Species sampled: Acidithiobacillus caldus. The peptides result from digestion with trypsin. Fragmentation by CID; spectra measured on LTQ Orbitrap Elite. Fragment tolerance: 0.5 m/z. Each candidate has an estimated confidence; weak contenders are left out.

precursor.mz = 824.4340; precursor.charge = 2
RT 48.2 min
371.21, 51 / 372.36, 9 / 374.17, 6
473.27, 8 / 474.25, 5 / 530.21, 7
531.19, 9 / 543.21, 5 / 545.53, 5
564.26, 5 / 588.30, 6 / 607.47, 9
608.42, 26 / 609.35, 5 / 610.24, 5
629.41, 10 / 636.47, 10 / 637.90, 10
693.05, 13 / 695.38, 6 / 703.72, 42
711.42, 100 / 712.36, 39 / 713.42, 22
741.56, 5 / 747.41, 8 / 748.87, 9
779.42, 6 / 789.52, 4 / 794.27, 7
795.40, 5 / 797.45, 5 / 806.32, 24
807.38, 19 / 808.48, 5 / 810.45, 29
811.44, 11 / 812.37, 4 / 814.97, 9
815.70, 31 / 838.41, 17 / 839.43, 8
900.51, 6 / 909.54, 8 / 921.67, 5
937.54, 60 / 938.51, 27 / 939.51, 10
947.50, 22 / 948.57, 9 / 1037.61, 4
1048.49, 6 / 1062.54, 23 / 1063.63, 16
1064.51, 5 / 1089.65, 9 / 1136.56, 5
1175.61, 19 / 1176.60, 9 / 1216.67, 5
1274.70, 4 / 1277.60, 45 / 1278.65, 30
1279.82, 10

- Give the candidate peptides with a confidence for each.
    IEMVIDHVPAGDPVR [secure, 99%]

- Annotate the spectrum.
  {"371.21": "y3", "372.36": "y3 isotope", "374.17": "b3", "473.27": "b4", "543.21": "y5", "588.30": "y11++", "637.90": "y12++", "703.72": "y13++", "711.42": "y7", "712.36": "y7 isotope", "810.45": "y8", "811.44": "y8 isotope", "815.70": "p-H2O++", "838.41": "b7", "839.43": "b7 isotope", "909.54": "a8", "937.54": "b8", "938.51": "b8 isotope", "947.50": "y9", "948.57": "y9 isotope", "1062.54": "y10", "1063.63": "y10 isotope", "1175.61": "y11", "1176.60": "y11 isotope", "1274.70": "y12", "1277.60": "b12", "1278.65": "b12 isotope"}

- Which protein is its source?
  PilZ domain-containing protein (BAE30_15055, A0A1E7YS03), residues 26 to 40.